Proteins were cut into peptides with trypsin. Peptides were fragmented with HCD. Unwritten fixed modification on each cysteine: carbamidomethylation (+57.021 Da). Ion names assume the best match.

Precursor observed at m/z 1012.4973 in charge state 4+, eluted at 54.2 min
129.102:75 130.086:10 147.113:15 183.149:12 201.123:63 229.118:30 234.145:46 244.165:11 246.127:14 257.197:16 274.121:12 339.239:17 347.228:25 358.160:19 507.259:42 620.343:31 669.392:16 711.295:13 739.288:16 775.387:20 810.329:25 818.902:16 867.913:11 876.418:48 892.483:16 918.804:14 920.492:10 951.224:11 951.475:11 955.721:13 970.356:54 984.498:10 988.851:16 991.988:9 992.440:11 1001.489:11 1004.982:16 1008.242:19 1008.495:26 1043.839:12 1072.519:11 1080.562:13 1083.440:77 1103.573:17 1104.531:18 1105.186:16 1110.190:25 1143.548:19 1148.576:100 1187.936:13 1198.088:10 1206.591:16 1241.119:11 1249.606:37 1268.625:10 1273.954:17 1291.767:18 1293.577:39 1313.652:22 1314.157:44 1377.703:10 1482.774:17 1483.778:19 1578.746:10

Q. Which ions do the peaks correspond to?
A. 147.113 = y1, 234.145 = y2, 347.228 = y3, 507.259 = y4, 620.343 = y5, 920.492 = y8, 1148.576 = y20++, 1249.606 = y22++, 1313.652 = y23++, 1377.703 = y24++, 918.804 = y24+++, 1482.774 = y26++, 988.851 = y26+++, 1103.573 = y29+++, 229.118 = b2, 358.160 = b3, 739.288 = b6, 810.329 = b7, 970.356 = b8, 1083.440 = b9, 1293.577 = b11, 775.387 = b13++, 818.902 = b14++, 876.418 = b15++, 1110.190 = b29+++, 129.102 = y1-H2O, 130.086 = y1-NH3, 201.123 = a2, 711.295 = a6, 1008.242 = prec-NH3++++, 246.127 = internal CI-CO, 257.197 = internal KK, 274.121 = internal CI, 339.239 = internal PIK, 669.392 = internal PIKKSD, 1008.495 = prec-NH3++++ M+1, 1314.157 = y23++ M+1

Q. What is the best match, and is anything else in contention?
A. DLEEDHACIPIKKSDPVVSYRETVSEESNVLCLSK
Estimated confidence: 0.99

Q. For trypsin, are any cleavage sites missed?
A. 3, on the C-terminal side of K12, K13 and R21.

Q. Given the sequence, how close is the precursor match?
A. Theoretical m/z 1012.4976; mass error -0.3 ppm.